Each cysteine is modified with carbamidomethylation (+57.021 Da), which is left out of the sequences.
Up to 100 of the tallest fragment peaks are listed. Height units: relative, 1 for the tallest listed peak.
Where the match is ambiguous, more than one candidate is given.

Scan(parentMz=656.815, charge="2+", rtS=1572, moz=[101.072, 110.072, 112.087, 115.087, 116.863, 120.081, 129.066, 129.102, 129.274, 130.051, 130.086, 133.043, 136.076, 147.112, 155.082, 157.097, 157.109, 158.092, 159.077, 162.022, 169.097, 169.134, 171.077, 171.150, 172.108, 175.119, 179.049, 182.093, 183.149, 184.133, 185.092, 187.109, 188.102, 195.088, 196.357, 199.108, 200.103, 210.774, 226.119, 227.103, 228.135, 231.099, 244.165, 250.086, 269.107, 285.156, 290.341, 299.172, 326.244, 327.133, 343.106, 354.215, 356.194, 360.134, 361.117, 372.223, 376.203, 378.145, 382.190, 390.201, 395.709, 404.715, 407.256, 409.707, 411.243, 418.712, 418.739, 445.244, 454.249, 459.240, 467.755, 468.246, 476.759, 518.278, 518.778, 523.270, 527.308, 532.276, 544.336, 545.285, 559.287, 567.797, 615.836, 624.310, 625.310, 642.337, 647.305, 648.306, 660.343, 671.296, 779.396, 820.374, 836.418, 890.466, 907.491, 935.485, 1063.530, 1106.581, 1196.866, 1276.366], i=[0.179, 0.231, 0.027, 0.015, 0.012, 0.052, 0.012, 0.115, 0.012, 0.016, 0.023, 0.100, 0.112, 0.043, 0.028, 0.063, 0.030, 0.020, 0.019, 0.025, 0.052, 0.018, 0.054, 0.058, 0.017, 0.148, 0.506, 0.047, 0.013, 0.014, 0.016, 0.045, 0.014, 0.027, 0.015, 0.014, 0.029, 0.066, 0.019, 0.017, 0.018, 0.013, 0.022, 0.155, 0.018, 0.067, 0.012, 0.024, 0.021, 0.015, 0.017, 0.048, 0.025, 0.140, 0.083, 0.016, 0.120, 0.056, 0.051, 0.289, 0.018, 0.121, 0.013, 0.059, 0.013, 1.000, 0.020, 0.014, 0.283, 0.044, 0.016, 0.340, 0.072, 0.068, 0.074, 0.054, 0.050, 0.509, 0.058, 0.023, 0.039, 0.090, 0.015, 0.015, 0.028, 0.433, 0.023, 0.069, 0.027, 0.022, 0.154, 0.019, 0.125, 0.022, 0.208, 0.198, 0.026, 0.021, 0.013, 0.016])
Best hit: RLWADHGVQAC - 99%
Mods: only the fixed ones
Calculated monoisotopic mass: 1311.6142 Da
Backbone bonds with an ion: 7 of 10
Protein match: Guanine nucleotide-binding protein G(i) subunit alpha-2 (GNAI2, P04899)
Neutral mass: 1311.615 Da
Order taken from the database: R1-A4
Fragment ions: [(179.049, "y1"), (250.086, "y2"), (378.145, "y3"), (671.296, "y6"), (527.308, "b4"), (642.337, "b5"), (779.396, "b6"), (390.201, "b6^2+"), (836.418, "b7"), (418.712, "b7^2+"), (935.485, "b8"), (468.246, "b8^2+"), (532.276, "b9^2+"), (567.797, "b10^2+"), (360.134, "y3-18"), (361.117, "y3-17"), (625.310, "b5-17"), (409.707, "b7-18^2+"), (459.240, "b8-18^2+"), (523.270, "b9-18^2+"), (907.491, "a8"), (648.306, "prec-17^2+"), (129.102, "internal-GV-28"), (157.097, "internal-GV"), (172.108, "internal-QA-28"), (195.088, "internal-HG"), (200.103, "internal-QA"), (228.135, "internal-VQ"), (285.156, "internal-GVQ"), (299.172, "internal-VQA"), (356.194, "internal-GVQA"), (101.072, "immonium Q"), (110.072, "immonium H"), (112.087, "immonium R-17"), (133.043, "immonium C(cam)")]

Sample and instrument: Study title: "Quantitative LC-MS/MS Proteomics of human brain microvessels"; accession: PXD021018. The biological material was derived from Homo sapiens. Sample details: material: brain microvessels; extract: tryptic peptides (FASP). Cleaved with trypsin. The instrument in this experiment was Q Exactive HF; ions were fragmented by HCD.